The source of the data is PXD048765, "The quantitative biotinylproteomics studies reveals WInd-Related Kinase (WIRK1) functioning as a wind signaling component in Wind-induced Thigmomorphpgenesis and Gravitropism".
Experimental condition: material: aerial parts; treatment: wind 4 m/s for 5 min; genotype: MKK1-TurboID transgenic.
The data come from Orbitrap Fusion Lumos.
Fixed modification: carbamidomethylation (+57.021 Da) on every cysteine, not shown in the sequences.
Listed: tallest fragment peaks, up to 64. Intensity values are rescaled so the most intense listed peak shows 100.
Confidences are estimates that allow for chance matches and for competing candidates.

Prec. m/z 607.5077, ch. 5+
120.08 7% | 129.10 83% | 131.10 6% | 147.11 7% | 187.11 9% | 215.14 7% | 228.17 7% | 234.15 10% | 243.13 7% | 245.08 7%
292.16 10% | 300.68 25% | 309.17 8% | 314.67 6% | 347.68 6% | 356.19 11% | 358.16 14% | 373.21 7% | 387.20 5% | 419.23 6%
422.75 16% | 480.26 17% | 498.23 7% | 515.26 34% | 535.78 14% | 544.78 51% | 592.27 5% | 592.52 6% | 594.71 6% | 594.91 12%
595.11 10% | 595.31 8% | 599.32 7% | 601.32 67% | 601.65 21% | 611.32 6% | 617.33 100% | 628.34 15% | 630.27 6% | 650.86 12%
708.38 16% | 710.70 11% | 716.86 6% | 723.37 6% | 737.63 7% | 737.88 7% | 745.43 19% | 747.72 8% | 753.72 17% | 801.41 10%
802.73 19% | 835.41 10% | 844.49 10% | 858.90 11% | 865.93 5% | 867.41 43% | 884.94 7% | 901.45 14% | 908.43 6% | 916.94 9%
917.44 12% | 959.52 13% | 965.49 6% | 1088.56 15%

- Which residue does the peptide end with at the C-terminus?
  Lysine, written K.

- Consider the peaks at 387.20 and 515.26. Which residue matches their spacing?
  Spacing 128.06 -> glutamine (Q), residue mass 128.06.

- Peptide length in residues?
  The peptide is 28 residues long.

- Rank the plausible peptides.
  SGKNQLM(+15.99)ESLKAEGEDVIEDVKPTGQSK
Chance of being right: 99%
Other possibilities: -

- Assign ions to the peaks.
  - y1-H2O, 129.10
- y1, 147.11
- internal IE-CO, 215.14
- internal VK, 228.17
- y2, 234.15
- internal IE, 243.13
- internal ED, 245.08
- y6++, 309.17
- b6++, 314.67
- internal NQL, 356.19
- internal IED, 358.16
- y7++, 373.21
- b4, 387.20
- y4, 419.23
- y8++, 422.75
- y9++, 480.26
- b5-NH3, 498.23
- b5, 515.26
- y10-H2O++, 535.78
- y10++, 544.78
- prec-CH4SO^5, 594.71
- prec-CH4SO^5 iso1, 594.91
- prec-CH4SO^5 iso2, 595.11
- prec-CH4SO^5 iso3, 595.31
- y6-H2O, 599.32
- y11++, 601.32
- b6-NH3, 611.32
- y6, 617.33
- b6, 628.34
- y12++, 650.86
- y13++, 708.38
- y20+++, 710.70
- b13++, 716.86
- y7, 745.43
- y21+++, 753.72
- y15++, 801.41
- y22+++, 802.73
- y8, 844.49
- b16-NH3++, 858.90
- y16++, 865.93
- b16++, 867.41
- y17++, 901.45
- b17-NH3++, 908.43
- b17++, 916.94
- b17++ iso1, 917.44
- y9, 959.52
- y18++, 965.49
- y10, 1088.56

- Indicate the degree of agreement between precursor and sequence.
  The computed m/z is 607.5067; the error is therefore +1.6 ppm.